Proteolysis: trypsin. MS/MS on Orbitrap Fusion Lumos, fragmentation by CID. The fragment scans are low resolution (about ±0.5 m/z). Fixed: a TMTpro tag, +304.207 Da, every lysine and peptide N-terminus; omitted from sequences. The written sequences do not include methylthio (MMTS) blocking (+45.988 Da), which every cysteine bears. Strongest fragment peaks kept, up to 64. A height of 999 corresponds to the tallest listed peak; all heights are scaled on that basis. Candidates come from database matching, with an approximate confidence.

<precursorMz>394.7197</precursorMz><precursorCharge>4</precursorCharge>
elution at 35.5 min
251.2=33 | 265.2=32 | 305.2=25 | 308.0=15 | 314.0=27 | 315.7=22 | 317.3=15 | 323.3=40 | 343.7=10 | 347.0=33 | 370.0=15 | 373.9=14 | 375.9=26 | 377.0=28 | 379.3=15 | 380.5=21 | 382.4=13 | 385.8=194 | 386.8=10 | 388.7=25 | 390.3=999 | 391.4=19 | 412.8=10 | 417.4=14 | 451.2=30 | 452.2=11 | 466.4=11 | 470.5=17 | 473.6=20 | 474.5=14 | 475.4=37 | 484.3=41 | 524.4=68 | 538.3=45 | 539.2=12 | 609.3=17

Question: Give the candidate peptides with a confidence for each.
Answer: SHTLSHASYLR (confidence 0.99)

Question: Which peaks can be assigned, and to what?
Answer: 390.3 (parent-H2O^4+); 524.4 (y9^2+); 538.3 (y4); 484.3 (b6^2+); 451.2 (y3); 305.2 (y5^2+); 539.2 (y4 iso1); 452.2 (y3 iso1)